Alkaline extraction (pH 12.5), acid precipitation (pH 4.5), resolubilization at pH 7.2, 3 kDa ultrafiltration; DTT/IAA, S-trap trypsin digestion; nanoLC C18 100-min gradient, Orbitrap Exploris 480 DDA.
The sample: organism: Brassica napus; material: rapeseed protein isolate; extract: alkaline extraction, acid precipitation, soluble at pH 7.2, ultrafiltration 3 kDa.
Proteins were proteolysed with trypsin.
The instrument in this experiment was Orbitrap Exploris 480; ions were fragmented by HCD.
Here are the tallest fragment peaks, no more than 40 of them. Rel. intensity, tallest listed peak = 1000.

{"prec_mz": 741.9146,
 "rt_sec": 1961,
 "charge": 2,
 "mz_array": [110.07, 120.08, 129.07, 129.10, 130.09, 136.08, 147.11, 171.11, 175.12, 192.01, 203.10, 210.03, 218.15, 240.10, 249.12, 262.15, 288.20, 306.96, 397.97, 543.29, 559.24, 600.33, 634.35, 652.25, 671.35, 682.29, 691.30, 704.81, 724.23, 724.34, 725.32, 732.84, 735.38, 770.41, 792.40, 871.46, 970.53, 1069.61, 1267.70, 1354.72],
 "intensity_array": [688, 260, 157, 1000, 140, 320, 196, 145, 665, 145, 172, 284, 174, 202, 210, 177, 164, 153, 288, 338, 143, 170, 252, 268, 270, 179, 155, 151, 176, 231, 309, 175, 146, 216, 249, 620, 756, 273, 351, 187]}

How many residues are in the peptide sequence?
It contains 14 residues.

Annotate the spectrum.
175.12 is y1, 543.29 is y5, 634.35 is y12++, 671.35 is y6, 770.41 is y7, 871.46 is y8, 970.53 is y9, 1069.61 is y10, 1267.70 is y12, 1354.72 is y13

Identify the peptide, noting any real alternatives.
KSPTVVTVQPSSPR [almost certain, 99%]